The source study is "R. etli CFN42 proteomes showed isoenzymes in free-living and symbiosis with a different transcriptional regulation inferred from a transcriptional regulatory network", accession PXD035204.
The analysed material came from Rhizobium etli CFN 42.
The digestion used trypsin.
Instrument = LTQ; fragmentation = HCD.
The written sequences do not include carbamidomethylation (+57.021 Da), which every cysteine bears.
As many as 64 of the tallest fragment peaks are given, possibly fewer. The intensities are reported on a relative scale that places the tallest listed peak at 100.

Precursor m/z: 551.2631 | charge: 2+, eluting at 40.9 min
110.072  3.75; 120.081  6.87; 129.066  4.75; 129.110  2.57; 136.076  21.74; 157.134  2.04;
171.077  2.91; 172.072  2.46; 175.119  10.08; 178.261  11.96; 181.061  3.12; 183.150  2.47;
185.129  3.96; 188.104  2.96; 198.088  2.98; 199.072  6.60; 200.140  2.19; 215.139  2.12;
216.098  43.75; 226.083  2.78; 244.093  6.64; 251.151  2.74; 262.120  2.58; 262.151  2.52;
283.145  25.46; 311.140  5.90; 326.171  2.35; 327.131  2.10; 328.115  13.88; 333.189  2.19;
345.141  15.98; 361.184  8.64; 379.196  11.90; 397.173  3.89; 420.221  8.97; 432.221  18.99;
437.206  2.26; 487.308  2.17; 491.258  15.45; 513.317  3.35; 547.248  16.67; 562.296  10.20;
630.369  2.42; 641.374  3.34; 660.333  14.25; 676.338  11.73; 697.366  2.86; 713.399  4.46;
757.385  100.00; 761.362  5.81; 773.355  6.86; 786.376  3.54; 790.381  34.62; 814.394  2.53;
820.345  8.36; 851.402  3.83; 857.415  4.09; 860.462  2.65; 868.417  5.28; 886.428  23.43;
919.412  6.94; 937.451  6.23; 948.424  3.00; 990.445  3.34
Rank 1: TNEPLDAGER - firm
Modified residues: none
Formula: C44H72N14O19
Intensity explained: 54%
Taxon: Rhizobium etli
Observed mass: 1100.512 Da
Peptide ends: one end was not made by the enzyme
Assignments: 175.119 [y1]; 361.184 [y3]; 432.221 [y4]; 547.248 [y5]; 660.333 [y6]; 757.385 [y7]; 379.196 [y7++]; 886.428 [y8]; 216.098 [b2]; 345.141 [b3]; 868.417 [y8-H2O]; 198.088 [b2-H2O]; 199.072 [b2-NH3]; 327.131 [b3-H2O]; 328.115 [b3-NH3]; 188.104 [a2]; 129.066 [internal AG]; 226.083 [internal NE-H2O]; 244.093 [internal NE]; 326.171 [internal PLD]